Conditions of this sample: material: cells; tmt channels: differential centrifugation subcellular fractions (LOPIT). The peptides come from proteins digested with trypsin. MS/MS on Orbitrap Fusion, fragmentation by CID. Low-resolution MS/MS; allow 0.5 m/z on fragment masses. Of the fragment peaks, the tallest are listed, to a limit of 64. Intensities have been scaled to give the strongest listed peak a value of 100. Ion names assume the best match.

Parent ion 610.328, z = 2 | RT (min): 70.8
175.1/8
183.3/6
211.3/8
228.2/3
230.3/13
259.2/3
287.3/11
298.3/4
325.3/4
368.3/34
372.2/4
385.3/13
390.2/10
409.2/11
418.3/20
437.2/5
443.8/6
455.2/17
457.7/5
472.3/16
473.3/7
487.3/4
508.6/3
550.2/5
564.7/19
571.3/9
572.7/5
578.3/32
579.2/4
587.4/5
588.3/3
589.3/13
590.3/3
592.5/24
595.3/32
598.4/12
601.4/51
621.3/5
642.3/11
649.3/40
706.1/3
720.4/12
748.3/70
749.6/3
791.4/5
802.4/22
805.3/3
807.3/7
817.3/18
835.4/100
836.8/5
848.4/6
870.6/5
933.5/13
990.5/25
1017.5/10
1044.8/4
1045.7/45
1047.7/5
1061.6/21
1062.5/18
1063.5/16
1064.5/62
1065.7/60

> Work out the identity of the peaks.
835.4 (b6), 748.3 (b5), 601.4 (prec-18^2), 1045.7 (b8), 649.3 (b4), 368.3 (y3-17), 578.3 (b3), 802.4 (y7), 418.3 (b2), 817.3 (b6-18), 455.2 (y4-17), 472.3 (y4), 385.3 (y3), 933.5 (y8), 720.4 (a5), 642.3 (y6), 287.3 (b1), 390.2 (a2), 571.3 (y5), 175.1 (y1), 473.3 (y4 isotope), 550.2 (a3), 621.3 (a4), 579.2 (b3 isotope), 259.2 (a1)

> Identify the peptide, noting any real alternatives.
{"[TMT6plex]-GMC[Carbamidomethyl]AVSPIR": "very strong, 99%"}